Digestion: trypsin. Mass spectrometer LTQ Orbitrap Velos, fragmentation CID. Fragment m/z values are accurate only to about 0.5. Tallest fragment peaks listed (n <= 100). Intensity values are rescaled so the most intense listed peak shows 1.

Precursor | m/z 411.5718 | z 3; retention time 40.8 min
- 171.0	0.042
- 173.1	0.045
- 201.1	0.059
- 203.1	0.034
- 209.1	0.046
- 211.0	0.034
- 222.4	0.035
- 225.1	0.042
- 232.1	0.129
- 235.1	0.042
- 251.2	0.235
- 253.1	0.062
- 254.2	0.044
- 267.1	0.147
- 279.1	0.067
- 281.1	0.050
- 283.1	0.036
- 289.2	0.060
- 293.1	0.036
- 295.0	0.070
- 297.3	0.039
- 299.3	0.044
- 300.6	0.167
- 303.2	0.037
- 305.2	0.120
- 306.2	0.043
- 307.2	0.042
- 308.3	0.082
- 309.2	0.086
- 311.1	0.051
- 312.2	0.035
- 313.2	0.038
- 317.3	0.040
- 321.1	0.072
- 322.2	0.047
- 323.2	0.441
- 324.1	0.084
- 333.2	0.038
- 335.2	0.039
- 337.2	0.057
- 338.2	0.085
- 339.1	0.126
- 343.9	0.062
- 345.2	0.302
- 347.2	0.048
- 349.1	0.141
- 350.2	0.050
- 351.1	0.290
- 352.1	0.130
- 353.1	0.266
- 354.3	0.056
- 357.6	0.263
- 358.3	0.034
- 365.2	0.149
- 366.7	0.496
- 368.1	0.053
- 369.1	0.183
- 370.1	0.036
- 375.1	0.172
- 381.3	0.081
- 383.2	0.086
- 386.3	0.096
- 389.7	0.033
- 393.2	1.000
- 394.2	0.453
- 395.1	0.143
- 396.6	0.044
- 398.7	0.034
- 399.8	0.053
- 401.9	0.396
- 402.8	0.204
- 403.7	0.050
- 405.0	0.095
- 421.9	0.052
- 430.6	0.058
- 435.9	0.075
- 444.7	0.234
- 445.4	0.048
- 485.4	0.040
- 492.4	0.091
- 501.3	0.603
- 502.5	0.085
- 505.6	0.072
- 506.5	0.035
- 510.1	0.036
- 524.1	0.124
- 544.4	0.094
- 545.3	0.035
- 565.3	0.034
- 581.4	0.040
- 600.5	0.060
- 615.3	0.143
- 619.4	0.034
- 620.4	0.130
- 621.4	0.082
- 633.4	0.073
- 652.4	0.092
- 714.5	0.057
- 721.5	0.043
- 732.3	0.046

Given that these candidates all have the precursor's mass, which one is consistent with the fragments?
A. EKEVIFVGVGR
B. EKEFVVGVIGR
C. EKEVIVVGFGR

(B)

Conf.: 98%
Identified fragments: 232.1 [y2]; 251.2 [y5²⁺]; 300.6 [y6²⁺]; 308.3 [b5-H2O²⁺]; 345.2 [y3]; 366.7 [b6²⁺]; 386.3 [b7-H2O²⁺]; 501.3 [y5 or b9²⁺]; 633.4 [b5]; 732.3 [b6]